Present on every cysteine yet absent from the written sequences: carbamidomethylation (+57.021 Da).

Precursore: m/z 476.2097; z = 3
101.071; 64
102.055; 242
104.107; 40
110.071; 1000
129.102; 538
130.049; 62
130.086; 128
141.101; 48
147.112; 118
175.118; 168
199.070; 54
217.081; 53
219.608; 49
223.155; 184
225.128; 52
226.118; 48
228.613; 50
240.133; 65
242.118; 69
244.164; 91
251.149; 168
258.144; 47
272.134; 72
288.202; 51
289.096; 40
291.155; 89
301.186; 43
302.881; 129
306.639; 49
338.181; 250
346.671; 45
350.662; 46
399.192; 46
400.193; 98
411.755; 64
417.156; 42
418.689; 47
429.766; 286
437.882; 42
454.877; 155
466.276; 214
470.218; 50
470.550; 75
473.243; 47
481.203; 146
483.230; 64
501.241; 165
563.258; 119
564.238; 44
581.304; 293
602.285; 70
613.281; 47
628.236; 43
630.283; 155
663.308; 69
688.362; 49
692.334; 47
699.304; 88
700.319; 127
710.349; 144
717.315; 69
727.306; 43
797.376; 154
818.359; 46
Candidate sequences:
- HLDDM(+15.99)VHCQQK | 0.99
PTMs: oxidation on M5
Calculated mass: 1425.6129 Da
Precursor mass error: -4.0 ppm
Matched intensity: 47%
Bond coverage: 6 of 10
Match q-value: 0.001
Assigned peaks: immonium H = 110.071, y1-H2O = 129.102, a3 = 338.181, a2 = 223.155, b2 = 251.149, p-CH4SO+++ = 454.877, b4 = 481.203, y1-NH3 = 130.086, y5 = 700.319, y4 = 563.258, y1 = 147.112, y6++ = 400.193, b6-CH4SO = 663.308, immonium Q = 101.071, y2-NH3 = 258.144, y5++ = 350.662, b5-CH4SO = 564.238, b6 = 727.306, b5 = 628.236, internal CQQ = 417.156

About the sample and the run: Origin (species): Mus musculus. Sample conditions: genotype: wild type; treatment: anti-MCCA antibody pull-down. Digestion protease: trypsin. The mass spectrometer used was Q Exactive, with HCD as the fragmentation method.